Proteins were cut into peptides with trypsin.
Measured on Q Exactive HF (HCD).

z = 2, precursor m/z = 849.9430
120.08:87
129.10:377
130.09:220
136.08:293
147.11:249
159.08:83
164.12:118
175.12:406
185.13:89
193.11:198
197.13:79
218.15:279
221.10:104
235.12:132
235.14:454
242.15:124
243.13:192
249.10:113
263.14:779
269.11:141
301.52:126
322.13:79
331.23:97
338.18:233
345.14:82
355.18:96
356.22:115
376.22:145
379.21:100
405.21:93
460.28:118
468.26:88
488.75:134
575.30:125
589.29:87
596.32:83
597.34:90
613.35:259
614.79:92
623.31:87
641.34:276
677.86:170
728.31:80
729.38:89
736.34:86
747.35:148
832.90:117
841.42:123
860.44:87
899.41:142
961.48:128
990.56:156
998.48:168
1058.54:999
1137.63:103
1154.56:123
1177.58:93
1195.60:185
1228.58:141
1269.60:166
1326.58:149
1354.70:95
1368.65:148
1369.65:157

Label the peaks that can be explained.
147.11 [y1 +K]; 218.15 [y2 +A]; 331.23 [y3 +L]; 460.28 [y4 +E]; 575.30 [y5 +D]; 747.35 [y7 +GD]; 860.44 [y8 +L]; 961.48 [y9 +T]; 1058.54 [y10 +P]; 1195.60 [y11 +H]; 263.14 [b2 +VY]; 376.22 [b3 +I]; 641.34 [b5 +QH]; 1368.65 [b12]; 129.10 [y1-H2O]; 130.09 [y1-NH3]; 1177.58 [y11-H2O]; 589.29 [y11-H2O 2+]; 235.14 [a2]; 613.35 [a5]; 841.42 [p-NH3 2+]; 185.13 [int. LA]; 235.12 [int. HP]; 242.15 [int. IQ]; 243.13 [int. EL]; 379.21 [int. IQH]; 405.21 [int. YIQ]; 136.08 [immonium Y]; 1369.65 [b12 M+1]

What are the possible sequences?
VYIQHPTLGDDELAK
Confidence in the match: near certain

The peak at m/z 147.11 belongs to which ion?
m/z 147.11 = y1; the last residue (K), charge 1+.

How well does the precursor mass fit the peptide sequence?
The error is +5.3 ppm relative to the theoretical m/z of 849.9385.